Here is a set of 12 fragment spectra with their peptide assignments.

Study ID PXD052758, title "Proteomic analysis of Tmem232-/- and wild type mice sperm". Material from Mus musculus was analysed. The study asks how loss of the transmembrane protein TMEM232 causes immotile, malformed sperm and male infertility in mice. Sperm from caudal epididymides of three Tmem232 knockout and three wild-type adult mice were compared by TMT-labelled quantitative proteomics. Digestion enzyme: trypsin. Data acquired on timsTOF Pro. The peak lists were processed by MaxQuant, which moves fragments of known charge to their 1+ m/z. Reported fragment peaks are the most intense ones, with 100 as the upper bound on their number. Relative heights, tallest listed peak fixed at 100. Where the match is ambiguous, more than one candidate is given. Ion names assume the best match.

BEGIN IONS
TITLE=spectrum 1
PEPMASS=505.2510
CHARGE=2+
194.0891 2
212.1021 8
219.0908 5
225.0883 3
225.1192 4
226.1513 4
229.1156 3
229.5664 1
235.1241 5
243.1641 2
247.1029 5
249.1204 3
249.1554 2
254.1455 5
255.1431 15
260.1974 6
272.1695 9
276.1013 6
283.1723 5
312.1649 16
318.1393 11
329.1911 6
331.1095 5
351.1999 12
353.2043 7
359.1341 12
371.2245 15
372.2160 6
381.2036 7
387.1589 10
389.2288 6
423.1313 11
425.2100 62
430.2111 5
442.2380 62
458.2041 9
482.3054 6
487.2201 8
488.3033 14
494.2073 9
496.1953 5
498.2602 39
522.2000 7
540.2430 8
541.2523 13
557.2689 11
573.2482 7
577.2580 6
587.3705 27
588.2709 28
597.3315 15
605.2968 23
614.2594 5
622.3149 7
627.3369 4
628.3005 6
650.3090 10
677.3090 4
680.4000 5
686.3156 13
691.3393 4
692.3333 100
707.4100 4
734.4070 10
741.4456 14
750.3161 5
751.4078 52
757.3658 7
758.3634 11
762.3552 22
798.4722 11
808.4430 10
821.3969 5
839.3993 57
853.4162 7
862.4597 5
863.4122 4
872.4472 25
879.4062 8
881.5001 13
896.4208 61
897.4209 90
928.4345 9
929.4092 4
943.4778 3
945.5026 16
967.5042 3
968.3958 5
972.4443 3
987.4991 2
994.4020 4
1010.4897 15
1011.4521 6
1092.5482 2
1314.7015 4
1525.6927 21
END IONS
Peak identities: 260.1974: y2 +LK, 389.2288: y3 +E, 488.3033: y4 +V, 587.3705: y5 +V, 734.4070: y6 +M(+15.99), 862.4597: y8 +GA, 276.1013: b3 +M(+15.99)GA, 423.1313: b4 +M(+15.99), 522.2000: b5 +V, 750.3161: b7 +VE, 863.4122: b8 +L, 243.1641: y2-NH3, 371.2245: y3-H2O, 372.2160: y3-NH3, 741.4456: y7-CH4SO, 212.1021: b3-CH4SO, 359.1341: b4-CH4SO, 458.2041: b5-CH4SO, 557.2689: b6-CH4SO, 686.3156: b7-CH4SO, 494.2073: a5
Call: M(+15.99)GAM(+15.99)VVELK
Confidence: very likely, 90%
Molecular formula: C42H76N10O14S2
Calculated mass: 1008.4984 Da
Mass error: -10.8 ppm
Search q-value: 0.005

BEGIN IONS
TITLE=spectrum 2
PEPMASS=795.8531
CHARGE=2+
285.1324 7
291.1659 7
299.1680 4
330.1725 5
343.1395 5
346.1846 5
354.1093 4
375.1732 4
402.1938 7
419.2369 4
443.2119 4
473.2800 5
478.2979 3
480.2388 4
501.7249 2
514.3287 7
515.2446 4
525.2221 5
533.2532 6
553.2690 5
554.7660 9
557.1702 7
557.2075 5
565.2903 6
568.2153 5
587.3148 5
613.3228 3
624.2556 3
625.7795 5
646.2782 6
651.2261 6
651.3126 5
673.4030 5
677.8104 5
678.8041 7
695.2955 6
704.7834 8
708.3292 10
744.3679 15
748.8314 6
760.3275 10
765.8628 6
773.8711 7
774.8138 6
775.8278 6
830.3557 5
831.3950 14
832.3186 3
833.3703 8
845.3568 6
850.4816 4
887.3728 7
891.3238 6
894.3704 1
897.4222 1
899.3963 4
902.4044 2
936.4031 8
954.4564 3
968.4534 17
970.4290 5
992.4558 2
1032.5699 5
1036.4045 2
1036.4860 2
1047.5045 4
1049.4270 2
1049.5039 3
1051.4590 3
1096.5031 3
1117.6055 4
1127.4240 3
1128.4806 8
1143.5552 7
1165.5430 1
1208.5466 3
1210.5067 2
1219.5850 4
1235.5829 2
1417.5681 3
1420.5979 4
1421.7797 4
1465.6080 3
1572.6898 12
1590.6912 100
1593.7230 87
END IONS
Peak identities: 443.2119: y3 +MHR, 613.3228: y5 +GI, 744.3679: y6 +M, 831.3950: y7 +S, 968.4534: y8 +H, 1128.4806: y9 +C(+57.02), 646.2782: y10 2+ +Y, 760.3275: y12 2+ +LD, 1590.6912: precursor
Call: ALDYC(+57.02)HSMGIMHR
Confidence: very likely, 90%
Molecular formula: C66H103N21O19S3
Calculated mass: 1589.6901 Da
Mass error: +1.0 ppm
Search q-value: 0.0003

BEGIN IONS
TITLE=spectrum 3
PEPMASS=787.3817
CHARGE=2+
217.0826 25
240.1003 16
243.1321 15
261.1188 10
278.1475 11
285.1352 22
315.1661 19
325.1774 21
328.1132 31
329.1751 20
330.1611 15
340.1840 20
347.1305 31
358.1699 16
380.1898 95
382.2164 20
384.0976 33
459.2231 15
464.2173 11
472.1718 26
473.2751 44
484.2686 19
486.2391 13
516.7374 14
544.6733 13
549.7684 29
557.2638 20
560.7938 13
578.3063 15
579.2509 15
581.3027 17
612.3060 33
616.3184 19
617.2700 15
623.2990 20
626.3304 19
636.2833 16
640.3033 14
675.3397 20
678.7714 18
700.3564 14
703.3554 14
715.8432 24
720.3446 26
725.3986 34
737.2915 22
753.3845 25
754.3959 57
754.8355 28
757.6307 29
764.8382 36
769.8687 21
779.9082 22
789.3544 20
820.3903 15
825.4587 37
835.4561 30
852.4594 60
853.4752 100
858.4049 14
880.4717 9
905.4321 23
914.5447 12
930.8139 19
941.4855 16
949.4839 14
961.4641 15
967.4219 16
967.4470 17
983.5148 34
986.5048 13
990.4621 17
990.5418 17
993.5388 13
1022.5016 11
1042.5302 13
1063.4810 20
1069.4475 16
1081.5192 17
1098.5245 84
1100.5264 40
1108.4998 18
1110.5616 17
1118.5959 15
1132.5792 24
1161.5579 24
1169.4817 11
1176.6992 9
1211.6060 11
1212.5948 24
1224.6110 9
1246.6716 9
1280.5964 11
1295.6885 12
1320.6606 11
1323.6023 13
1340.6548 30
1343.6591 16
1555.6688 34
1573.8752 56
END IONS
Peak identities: 243.1321: b2 +EI, 380.1898: b3 +H, 640.3033: b5 +PY, 753.3845: b6 +L, 852.4594: b7 +V, 983.5148: b8 +M, 1098.5245: b9 +D, 549.7684: b9 2+, 1211.6060: b10 +L, 1340.6548: b11 +E, 217.0826: y2-NH3, 725.3986: a6
Call: EIHPYLVMDLEQS
Confidence: very likely, 95%
Molecular formula: C70H108N16O23S
Calculated mass: 1572.7494 Da
Mass error: -0.3 ppm
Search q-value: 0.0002

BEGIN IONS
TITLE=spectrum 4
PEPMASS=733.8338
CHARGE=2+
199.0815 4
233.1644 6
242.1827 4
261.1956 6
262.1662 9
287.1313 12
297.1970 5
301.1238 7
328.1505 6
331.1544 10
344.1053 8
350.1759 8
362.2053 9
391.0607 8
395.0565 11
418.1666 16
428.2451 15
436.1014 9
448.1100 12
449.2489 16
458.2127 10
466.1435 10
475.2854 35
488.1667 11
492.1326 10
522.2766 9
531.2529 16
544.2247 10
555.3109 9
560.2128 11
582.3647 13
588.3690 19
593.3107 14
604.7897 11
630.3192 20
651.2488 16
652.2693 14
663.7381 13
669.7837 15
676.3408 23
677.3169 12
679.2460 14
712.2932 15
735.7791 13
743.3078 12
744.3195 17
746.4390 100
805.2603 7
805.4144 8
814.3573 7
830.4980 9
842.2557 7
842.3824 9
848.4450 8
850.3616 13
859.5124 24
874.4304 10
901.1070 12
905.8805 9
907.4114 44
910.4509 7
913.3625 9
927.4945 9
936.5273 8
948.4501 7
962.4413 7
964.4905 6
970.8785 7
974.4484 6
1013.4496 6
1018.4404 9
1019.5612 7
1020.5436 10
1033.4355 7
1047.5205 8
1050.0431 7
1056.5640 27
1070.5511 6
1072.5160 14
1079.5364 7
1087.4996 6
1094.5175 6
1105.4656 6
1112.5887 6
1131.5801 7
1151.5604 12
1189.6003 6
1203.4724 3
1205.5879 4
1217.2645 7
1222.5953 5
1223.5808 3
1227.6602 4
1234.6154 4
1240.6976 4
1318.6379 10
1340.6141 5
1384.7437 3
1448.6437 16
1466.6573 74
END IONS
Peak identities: 362.2053: y4, 475.2854: y5 +L, 588.3690: y6 +L, 746.4390: y8 +GT, 859.5124: y9 +L, 1019.5612: y10 +C(+57.02), 448.1100: b4, 1105.4656: b10, 1466.6573: precursor
Call: GDDC(+57.02)C(+57.02)LGTLLTGGK
Confidence: very likely, 90%
Molecular formula: C58H99N17O23S2
Calculated mass: 1465.6541 Da
Mass error: -0.7 ppm
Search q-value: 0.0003

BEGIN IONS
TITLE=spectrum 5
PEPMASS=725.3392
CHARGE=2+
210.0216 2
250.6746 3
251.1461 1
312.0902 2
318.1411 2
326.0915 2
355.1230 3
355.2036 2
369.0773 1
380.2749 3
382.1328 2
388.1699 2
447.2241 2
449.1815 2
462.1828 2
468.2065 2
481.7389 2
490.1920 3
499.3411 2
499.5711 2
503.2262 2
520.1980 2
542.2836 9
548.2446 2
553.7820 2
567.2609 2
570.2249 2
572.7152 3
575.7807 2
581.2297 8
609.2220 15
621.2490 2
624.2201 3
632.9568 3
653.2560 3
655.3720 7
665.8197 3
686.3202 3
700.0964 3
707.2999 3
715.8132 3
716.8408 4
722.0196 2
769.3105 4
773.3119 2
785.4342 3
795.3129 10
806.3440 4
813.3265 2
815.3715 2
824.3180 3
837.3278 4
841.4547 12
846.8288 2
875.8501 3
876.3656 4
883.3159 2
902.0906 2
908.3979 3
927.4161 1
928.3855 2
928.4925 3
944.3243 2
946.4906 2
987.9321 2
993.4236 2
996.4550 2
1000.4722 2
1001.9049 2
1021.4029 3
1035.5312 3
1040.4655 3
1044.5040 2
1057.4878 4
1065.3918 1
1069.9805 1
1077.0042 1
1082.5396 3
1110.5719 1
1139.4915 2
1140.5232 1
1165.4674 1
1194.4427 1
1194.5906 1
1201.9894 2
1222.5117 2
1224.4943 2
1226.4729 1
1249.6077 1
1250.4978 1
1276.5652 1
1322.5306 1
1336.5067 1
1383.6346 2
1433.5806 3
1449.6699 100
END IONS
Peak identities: 542.2836: y4, 655.3720: y5 +L, 841.4547: y6 +W, 1035.5312: y8 +GH, 575.7807: y9 2+ +D, 609.2220: b6, 795.3129: b7 +W, 908.3979: b8 +L, 567.2609: y9-NH3 2+, 1021.4029: b9-H2O, 581.2297: a6, 1449.6699: precursor
Call: (-17.03)-QTSDGHWLMVHR
Confidence: very likely, 90%
Molecular formula: C63H92N20O18S
Calculated mass: 1448.6619 Da
Mass error: +1.3 ppm
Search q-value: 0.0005

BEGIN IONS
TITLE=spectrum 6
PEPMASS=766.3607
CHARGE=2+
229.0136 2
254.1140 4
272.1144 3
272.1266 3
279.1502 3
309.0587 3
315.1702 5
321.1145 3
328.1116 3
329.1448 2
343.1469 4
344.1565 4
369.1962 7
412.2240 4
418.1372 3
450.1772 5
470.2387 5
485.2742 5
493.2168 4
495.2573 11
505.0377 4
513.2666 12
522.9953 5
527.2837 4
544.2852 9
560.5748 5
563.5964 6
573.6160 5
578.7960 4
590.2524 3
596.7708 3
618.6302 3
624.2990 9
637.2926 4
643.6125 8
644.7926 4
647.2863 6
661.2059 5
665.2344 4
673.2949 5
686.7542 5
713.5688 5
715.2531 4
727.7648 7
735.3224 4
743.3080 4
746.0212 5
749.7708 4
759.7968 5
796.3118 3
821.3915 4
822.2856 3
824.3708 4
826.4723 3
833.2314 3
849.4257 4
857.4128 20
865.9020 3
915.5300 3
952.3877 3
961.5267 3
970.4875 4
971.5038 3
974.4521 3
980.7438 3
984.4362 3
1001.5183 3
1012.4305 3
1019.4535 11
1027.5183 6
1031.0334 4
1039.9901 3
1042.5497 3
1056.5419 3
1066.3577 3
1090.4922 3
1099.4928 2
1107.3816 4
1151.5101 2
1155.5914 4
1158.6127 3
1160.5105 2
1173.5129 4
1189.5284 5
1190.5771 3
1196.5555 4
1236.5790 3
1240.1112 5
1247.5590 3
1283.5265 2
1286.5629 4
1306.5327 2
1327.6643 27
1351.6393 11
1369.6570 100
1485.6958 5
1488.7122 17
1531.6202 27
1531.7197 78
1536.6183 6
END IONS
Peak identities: 450.1772: y3 +DC(+57.02)R, 735.3224: y6 +VGE, 1019.4535: y8 +RQ, 1090.4922: y9 +A, 329.1448: b4, 513.2666: b6 +IA, 495.2573: b6-H2O, 485.2742: a6, 1531.7197: precursor
Call: AAADIARQVGEDC(+57.02)R
Confidence: very likely, 90%
Molecular formula: C60H102N22O23S
Calculated mass: 1530.7209 Da
Mass error: -9.2 ppm
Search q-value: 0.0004

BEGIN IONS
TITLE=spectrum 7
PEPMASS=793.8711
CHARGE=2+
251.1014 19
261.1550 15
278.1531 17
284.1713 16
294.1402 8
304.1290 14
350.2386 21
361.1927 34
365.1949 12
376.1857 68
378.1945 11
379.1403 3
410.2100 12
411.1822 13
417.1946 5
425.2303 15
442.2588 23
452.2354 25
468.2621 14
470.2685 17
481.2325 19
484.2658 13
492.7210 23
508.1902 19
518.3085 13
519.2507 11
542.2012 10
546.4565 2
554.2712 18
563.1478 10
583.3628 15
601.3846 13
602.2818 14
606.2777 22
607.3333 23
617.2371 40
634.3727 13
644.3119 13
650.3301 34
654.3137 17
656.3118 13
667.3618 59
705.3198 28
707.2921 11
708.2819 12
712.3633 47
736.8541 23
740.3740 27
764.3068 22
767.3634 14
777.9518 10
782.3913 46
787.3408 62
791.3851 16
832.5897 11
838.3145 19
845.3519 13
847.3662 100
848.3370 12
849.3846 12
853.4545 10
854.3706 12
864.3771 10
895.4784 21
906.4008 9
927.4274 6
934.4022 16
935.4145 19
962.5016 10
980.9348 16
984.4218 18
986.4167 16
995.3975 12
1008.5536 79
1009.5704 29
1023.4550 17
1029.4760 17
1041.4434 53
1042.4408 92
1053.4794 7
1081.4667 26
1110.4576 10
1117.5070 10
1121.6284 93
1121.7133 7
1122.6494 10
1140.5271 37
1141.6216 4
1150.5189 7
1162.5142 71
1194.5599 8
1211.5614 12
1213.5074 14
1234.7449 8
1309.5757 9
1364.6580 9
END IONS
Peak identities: 278.1531: y2 +MK, 847.3662: y7, 984.4218: y8 +H, 492.7210: y8 2+, 1041.4434: y9 +G, 1211.5614: y11 +AV, 606.2777: y11 2+, 376.1857: b3 +DLF, 740.3740: b7, 1162.5142: b11, 1309.5757: b12 +F, 1029.4760: b10-H2O, 365.1949: internal AVGH
Call: DLFAVGHGSYDFMK
Confidence: near certain, 99%
Molecular formula: C73H103N17O21S
Calculated mass: 1585.7235 Da
Mass error: +2.6 ppm
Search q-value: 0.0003

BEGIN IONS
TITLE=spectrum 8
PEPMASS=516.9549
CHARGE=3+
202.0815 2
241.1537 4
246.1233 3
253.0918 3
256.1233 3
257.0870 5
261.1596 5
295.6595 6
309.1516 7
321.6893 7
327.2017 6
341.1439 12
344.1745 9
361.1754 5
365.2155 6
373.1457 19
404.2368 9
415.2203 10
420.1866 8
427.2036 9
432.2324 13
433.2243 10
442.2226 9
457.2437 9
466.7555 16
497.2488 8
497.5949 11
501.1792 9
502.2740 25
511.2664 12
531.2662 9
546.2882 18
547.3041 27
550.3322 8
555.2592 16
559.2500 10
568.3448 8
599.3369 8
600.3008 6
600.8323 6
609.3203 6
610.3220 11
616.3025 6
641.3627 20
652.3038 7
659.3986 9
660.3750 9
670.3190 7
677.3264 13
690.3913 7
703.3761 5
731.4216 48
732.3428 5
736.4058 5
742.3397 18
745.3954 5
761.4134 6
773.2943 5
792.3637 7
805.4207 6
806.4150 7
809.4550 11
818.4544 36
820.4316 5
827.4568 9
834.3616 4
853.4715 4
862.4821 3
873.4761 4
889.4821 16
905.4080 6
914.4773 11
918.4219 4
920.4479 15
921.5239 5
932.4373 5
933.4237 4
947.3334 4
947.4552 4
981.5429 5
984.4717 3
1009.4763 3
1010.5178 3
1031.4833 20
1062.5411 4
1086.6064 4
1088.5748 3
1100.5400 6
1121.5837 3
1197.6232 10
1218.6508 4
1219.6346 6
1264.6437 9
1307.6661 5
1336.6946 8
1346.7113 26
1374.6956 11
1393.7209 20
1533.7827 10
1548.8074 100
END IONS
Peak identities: 547.3041: y5, 981.5429: y9, 568.3448: b6, 731.4216: b7 +Y, 818.4544: b8 +S, 889.4821: b9 +A, 321.6893: y6-H2O 2+, 1121.5837: y11-H2O, 1218.6508: y12-H2O, 1219.6346: y12-NH3, 610.3220: y12-NH3 2+, 1346.7113: y13-H2O, 550.3322: b6-H2O, 1086.6064: b11-NH3, 415.2203: internal AITE
Call: LAKPASYSAITEAVK
Confidence: very likely, 90%
Molecular formula: C70H117N17O22
Calculated mass: 1547.8559 Da
Mass error: -8.4 ppm
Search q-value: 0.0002

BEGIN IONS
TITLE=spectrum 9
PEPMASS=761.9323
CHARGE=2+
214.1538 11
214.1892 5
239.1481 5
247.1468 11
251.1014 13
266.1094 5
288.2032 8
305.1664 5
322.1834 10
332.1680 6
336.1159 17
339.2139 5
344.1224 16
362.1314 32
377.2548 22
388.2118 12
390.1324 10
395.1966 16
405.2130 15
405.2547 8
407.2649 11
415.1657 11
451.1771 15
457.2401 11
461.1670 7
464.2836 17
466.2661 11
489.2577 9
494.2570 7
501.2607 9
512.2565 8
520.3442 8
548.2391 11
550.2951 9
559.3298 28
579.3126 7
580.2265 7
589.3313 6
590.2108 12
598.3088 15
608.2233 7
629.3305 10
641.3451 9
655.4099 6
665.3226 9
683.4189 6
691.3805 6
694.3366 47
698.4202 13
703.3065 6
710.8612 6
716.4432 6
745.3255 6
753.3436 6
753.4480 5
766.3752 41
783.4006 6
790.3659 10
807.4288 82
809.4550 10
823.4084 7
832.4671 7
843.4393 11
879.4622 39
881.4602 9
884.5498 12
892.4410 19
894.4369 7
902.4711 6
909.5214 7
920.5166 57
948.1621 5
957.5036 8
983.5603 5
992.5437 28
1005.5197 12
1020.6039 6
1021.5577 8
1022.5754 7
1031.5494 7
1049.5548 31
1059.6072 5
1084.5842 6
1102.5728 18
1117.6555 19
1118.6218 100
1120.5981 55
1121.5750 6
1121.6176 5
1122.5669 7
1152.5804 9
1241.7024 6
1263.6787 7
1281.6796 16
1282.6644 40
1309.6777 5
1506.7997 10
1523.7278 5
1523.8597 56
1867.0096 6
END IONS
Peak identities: 322.1834: y2 +FR, 807.4288: y5 +WWL, 920.5166: y6 +I, 1021.5577: y7 +T, 1118.6218: y8 +P, 1281.6796: y9 +Y, 641.3451: y9 2+, 405.2547: b3 +KIY, 716.4432: b6 +PTI, 305.1664: y2-NH3, 1263.6787: y9-H2O, 698.4202: b6-H2O, 214.1892: a2, 377.2548: a3
Call: KIYPTIWWLFR
Confidence: near certain, 99%
Molecular formula: C79H111N17O14
Calculated mass: 1521.8496 Da
Mass error: +0.3 ppm
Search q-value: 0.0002

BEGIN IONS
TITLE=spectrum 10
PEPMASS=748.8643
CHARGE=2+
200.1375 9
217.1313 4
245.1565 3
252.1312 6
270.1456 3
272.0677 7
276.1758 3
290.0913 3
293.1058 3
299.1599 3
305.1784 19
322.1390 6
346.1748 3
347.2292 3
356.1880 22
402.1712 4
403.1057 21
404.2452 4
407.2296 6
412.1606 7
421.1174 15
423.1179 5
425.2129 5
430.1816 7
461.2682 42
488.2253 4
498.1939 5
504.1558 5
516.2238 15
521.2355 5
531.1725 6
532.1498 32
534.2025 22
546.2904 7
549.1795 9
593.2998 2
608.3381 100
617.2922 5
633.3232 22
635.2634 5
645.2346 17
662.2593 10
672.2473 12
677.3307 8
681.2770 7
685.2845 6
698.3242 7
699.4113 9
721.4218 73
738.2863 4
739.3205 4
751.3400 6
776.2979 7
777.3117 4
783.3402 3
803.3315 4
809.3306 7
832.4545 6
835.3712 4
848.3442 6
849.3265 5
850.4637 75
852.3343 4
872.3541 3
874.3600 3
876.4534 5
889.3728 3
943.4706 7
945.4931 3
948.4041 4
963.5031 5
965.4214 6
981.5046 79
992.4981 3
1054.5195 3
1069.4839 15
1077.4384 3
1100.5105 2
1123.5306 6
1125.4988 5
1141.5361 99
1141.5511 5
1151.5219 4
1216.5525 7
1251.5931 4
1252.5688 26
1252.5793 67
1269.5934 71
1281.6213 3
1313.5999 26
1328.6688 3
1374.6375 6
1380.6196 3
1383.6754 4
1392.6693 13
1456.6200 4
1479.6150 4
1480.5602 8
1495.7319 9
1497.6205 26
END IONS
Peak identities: 305.1784: y3 +SAK, 404.2452: y4 +V, 461.2682: y5 +G, 608.3381: y6 +F, 721.4218: y7 +I, 850.4637: y8 +E, 981.5046: y9 +M, 1141.5361: y10 +C(+57.02), 1269.5934: y11 +Q, 356.1880: b3 +NIQ, 516.2238: b4 +C(+57.02), 776.2979: b6 +ME, 832.4545: y8-H2O, 963.5031: y9-H2O, 1123.5306: y10-H2O, 1251.5931: y11-H2O, 1252.5688: y11-NH3, 872.3541: b7-NH3, 200.1375: a2, 488.2253: a4, 403.1057: internal C(+57.02)ME-H2O, 421.1174: internal C(+57.02)ME, 534.2025: internal C(+57.02)MEI, 549.1795: internal QC(+57.02)ME
Call: NIQC(+57.02)MEIFGVSAK
Confidence: near certain, 99%
Molecular formula: C64H105N17O20S2
Calculated mass: 1495.7163 Da
Mass error: -1.5 ppm
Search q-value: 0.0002

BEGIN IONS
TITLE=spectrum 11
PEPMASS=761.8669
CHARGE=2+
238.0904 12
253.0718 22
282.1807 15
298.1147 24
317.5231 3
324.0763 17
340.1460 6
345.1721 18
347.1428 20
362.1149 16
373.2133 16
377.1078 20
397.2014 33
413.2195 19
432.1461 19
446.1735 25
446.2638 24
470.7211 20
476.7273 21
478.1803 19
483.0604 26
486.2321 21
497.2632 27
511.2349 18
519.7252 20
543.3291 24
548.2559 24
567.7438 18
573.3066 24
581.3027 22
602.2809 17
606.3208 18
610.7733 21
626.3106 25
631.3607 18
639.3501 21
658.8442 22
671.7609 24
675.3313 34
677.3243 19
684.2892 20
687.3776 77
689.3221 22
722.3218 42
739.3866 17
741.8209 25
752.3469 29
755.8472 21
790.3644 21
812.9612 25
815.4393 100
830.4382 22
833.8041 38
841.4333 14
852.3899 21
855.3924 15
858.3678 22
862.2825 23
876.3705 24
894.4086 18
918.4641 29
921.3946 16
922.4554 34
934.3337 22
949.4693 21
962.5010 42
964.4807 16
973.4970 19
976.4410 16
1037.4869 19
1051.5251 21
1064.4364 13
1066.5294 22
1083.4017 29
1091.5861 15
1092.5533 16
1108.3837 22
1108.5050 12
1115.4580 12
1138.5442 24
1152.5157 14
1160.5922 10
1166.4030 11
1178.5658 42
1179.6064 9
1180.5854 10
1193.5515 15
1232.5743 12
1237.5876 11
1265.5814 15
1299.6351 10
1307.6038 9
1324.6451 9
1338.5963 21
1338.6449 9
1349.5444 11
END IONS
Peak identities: 373.2133: y3 +TPR, 543.3291: y5 +VA, 687.3776: y7 +GS, 815.4393: y8 +Q, 962.5010: y9 +F, 1178.5658: y11 +SE, 1338.5963: y12 +C(+57.02), 1160.5922: y11-H2O, 876.3705: b8-NH3
Call: ALC(+57.02)SEFQGSVATPR
Confidence: near certain, 99%
Molecular formula: C64H103N19O22S
Calculated mass: 1521.7246 Da
Mass error: -3.5 ppm
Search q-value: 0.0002

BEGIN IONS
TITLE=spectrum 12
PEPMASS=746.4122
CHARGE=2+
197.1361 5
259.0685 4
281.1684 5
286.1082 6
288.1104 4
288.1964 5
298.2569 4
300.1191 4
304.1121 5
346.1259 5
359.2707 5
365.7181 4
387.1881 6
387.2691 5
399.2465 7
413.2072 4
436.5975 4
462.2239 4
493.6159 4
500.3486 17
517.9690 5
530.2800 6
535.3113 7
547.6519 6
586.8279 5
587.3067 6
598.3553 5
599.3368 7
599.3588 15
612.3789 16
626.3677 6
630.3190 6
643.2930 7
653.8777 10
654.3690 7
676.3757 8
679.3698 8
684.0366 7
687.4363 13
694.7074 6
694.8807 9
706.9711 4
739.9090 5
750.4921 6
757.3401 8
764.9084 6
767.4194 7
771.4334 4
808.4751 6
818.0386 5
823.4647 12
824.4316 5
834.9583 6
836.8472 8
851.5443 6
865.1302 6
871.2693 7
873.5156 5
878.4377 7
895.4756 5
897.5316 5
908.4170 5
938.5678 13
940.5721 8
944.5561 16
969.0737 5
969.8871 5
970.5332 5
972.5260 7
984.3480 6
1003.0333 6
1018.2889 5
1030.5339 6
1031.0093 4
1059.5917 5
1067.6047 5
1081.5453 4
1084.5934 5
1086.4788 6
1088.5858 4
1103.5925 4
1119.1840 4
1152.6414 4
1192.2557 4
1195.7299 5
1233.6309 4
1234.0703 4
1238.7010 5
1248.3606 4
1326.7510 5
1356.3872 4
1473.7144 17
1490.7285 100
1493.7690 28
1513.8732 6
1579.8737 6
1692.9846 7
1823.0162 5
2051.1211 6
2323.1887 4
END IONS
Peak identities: 359.2707: y3 +VLK, 687.4363: y6 +NIT, 873.5156: y7 +W, 944.5561: y8 +A
Call: AIESFAWNITVLK
Confidence: very likely, 90%
Molecular formula: C71H110N16O19
Calculated mass: 1490.8133 Da
Mass error: -2.3 ppm
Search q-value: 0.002